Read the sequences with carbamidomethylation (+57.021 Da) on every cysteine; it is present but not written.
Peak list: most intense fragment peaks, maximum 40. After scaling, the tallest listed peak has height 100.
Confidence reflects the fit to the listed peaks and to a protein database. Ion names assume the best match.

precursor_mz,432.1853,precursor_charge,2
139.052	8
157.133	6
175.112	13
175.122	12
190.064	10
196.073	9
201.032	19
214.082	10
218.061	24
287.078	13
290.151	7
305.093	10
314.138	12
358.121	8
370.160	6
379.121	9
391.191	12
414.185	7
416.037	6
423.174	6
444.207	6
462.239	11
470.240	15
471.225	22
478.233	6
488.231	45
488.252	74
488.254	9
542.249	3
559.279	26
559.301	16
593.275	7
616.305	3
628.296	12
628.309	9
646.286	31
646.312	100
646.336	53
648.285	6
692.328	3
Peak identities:
175.122 → y1 +R
290.151 → y2 +D
391.191 → y3 +T
488.252 → y4 +P
559.279 → y5 +A
646.312 → y6 +S
218.061 → b2 +GC
305.093 → b3 +S
470.240 → y4-18
471.225 → y4-17
542.249 → y5-17
628.309 → y6-18
287.078 → b3-18
358.121 → b4-18
190.064 → a2
423.174 → precursor-18^2+
314.138 → int. PTD
Top candidate: GCSAPTDR, probability 99%
Formula: C32H54N12O14S; Calculated mass: 862.3603 Da; Matched intensity: 55%; Measured neutral mass: 862.356 Da

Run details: Sample details: organism: Mycobacterium bovis BCG; medium: Sauton medium; extract: SDS-PAGE gel band, in-gel trypsin digest. Proteins were digested with trypsin. The mass spectrometer was TripleTOF 5600.